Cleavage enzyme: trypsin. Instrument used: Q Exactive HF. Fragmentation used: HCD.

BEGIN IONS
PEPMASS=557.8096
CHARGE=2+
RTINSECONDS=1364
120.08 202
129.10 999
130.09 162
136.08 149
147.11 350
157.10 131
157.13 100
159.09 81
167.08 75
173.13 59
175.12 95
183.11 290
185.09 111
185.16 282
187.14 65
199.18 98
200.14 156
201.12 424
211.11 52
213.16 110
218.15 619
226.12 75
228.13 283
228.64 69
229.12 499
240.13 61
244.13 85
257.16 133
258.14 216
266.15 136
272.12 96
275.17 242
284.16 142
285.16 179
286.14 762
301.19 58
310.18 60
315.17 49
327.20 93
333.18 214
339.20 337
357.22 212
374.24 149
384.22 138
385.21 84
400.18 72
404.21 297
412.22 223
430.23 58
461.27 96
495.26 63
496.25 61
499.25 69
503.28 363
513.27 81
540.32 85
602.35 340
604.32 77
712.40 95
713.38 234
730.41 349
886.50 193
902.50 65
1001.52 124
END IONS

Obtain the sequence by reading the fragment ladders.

Precursor record: m/z 557.8096 | charge 2+ | neutral mass 1113.605 Da.

y ions read from the C-terminal end; the starting point is water plus a proton (19.018):
y1 147.11: +128.09 = K
y2 218.15: +71.04 = A
y3 333.18: +115.03 = D
y4 404.21: +71.03 = A
y5 503.28: +99.07 = V
y6 602.35: +99.07 = V
y7 730.41: +128.06 = Q
y ion 886.50: +156.09 = a gap, perhaps R, or G + V
y ion 1001.52: +115.02 = D
Delta mass, final y ion to intact peptide (MH+): 113.09 = L/I

The b ions, taken from the N-terminus, build up from a proton (1.007):
b2 229.12: +228.11 = a gap, perhaps D + L/I, or E + V, or M + P
b3 286.14: +57.02 = G
b4 385.21: +99.07 = V
b5 513.27: +128.06 = Q

Calculated mass 1113.603 Da; matched peptide LDGVQVVADAK. Caveat: nothing in these steps tells L from I.

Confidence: 0.99
Peaks accounted for: 129.10 [y1-H2O], 130.09 [y1-NH3], 147.11 [y1], 157.10 [int(GV)], 200.14 [y2-H2O], 201.12 [a2], 211.11 [b2-H2O], 218.15 [y2], 228.13 [int(VQ)], 229.12 [b2], 258.14 [a3], 272.12 [int(DGV)], 285.16 [int(GVQ)], 286.14 [b3], 315.17 [y3-H2O], 327.20 [int(VQV)], 333.18 [y3], 384.22 [int(GVQV)], 385.21 [b4], 400.18 [int(DGVQ)], 404.21 [y4], 495.26 [b5-H2O], 503.28 [y5], 513.27 [b5], 602.35 [y6], 712.40 [y7-H2O], 713.38 [y7-NH3], 730.41 [y7], 886.50 [y9], 1001.52 [y10]